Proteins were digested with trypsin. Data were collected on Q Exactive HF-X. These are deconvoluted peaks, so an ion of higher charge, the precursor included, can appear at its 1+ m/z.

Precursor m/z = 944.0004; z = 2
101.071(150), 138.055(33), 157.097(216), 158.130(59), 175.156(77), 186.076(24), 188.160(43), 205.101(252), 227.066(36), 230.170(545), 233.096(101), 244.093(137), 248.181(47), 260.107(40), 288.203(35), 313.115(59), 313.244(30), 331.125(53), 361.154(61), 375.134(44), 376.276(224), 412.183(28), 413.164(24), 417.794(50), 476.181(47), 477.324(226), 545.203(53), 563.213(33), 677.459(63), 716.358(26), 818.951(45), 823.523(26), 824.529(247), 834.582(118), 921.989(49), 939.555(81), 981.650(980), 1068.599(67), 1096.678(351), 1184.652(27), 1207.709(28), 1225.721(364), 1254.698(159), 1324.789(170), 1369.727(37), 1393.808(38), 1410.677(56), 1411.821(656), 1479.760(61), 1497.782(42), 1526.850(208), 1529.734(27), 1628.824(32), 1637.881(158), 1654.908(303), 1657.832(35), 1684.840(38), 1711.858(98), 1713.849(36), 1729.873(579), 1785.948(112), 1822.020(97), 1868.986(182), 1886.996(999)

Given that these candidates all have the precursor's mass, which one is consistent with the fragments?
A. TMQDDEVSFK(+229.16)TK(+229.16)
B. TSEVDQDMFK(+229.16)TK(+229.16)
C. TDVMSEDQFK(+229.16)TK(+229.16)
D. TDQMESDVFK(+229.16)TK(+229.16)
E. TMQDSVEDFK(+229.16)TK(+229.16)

E: TMQDSVEDFK(+229.16)TK(+229.16). Matched b and y ions by option: 12 for A, 6 for B, 6 for C, 8 for D and 16 for E.

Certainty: firm, 99%
Assigned peaks: 101.071 imm Q; 205.101 a2; 230.170 cleaved tag; 233.096 b2; 244.093 int(QD); 260.107 int(MQ); 313.115 int(QDS-H2O); 331.125 int(QDS); 361.154 b3; 375.134 int(MQD); 376.276 y1; 476.181 b4; 477.324 y2; 545.203 b5-H2O; 563.213 b5; 818.951 y10-H2O++; 834.582 y3; 981.650 y4; 1096.678 y5; 1207.709 y6-H2O; 1225.721 y6; 1324.789 y7; 1393.808 y8-H2O; 1410.677 b10; 1411.821 y8; 1526.850 y9; 1637.881 y10-NH3; 1654.908 y10; 1785.948 y11; 1886.996 prec